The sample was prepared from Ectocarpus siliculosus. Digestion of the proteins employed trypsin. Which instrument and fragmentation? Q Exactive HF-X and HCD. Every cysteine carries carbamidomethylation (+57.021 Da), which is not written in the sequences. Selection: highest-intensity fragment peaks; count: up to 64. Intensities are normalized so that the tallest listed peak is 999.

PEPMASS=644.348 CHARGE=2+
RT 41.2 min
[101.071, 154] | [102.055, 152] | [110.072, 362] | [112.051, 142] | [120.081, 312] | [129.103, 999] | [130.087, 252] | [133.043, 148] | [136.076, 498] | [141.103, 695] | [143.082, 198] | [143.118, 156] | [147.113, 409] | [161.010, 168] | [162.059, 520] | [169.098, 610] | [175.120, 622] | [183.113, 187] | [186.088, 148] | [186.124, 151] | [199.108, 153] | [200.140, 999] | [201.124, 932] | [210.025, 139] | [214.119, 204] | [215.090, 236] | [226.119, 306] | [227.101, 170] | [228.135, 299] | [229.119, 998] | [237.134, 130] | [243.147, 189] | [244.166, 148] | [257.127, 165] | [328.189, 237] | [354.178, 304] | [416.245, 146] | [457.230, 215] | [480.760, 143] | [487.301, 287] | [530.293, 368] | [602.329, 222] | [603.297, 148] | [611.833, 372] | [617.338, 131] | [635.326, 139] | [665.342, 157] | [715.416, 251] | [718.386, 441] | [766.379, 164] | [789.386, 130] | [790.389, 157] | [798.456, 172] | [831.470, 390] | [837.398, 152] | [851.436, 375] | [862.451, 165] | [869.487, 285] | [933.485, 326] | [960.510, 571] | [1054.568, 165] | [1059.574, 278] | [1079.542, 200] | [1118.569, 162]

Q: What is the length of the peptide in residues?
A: Residues: 11.

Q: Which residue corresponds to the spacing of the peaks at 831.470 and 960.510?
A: Measured gap 129.040 versus residue mass 129.043: a match to glutamate (E).

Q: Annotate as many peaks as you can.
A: 175.12: y1, 617.34: y5, 718.39: y6, 831.47: y7, 960.51: y8, 480.76: y8++, 1059.57: y9, 530.29: y9++, 229.12: b2, 328.19: b3, 457.23: b4, 201.12: a2, 102.06: E immonium

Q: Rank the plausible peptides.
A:
1. DIVELTEKNAR [0.99]

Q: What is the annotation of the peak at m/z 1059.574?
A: m/z 1059.574 is labelled y9, which refers to the last 9 residues (VELTEKNAR), charge 1+.

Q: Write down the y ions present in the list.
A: y1, y5, y6, y7, y8 and y9.